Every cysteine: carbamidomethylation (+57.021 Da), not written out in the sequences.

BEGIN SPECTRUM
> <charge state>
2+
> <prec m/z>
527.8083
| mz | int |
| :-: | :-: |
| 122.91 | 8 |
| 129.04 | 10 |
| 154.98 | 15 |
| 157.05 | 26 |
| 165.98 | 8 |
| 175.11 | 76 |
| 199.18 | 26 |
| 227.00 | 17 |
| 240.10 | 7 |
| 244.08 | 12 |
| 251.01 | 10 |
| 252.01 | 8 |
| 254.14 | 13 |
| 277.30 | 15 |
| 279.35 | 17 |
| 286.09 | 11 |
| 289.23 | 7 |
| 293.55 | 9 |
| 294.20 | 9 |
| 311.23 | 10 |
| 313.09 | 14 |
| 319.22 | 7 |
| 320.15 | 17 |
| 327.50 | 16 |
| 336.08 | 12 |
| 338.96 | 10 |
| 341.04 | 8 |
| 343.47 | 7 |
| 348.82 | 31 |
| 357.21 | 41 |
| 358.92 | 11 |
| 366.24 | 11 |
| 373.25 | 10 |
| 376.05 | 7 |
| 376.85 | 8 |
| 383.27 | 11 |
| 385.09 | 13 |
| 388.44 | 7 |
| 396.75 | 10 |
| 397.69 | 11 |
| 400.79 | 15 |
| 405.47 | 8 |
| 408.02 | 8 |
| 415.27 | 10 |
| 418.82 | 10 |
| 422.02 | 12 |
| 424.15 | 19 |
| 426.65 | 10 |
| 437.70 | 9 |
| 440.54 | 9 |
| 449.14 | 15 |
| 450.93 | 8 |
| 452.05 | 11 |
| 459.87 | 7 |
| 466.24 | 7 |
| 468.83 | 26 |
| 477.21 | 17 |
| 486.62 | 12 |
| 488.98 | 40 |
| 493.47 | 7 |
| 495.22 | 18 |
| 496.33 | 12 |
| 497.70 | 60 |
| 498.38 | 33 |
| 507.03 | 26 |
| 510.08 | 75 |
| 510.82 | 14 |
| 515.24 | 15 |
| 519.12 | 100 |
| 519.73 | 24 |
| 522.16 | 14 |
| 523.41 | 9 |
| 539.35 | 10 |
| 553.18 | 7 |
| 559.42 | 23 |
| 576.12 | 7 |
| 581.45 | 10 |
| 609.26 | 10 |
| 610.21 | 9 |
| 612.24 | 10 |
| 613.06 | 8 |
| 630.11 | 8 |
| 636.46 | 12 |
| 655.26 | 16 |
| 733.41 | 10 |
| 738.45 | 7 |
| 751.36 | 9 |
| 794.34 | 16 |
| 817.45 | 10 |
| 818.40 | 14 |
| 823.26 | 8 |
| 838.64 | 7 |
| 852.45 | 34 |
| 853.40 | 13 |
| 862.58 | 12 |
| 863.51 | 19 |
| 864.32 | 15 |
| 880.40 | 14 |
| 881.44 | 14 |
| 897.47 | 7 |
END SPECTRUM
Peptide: RPEDLIRR
How sure: 50%
Competing matches: RWPVPSRR with an M+1 precursor - 10%; other - 40%
More than one peptide fits the precursor and some of the fragments.
Neutral mass: 1053.602 Da
Marked peaks for the first candidate:
ion	m/z
y1+	175.11
y4++	279.35
b2+	254.14
b3+	383.27
b4+	498.38
b7+	880.40
b3-NH3+	366.24
b7-H2O+	862.58
b7-NH3+	863.51
a1+	129.04
parent-H2O++	519.12

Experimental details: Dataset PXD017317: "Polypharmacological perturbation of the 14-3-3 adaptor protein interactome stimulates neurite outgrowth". The sample analysed here came from Rattus norvegicus. Sample conditions: material: cortical neuron lysate; time: 7 days in vitro; extract: GST-14-3-3 epsilon pull-down. The proteins had been digested by trypsin. Data acquired on Orbitrap Fusion. Fragments were measured at unit resolution, so match them within 0.5 m/z.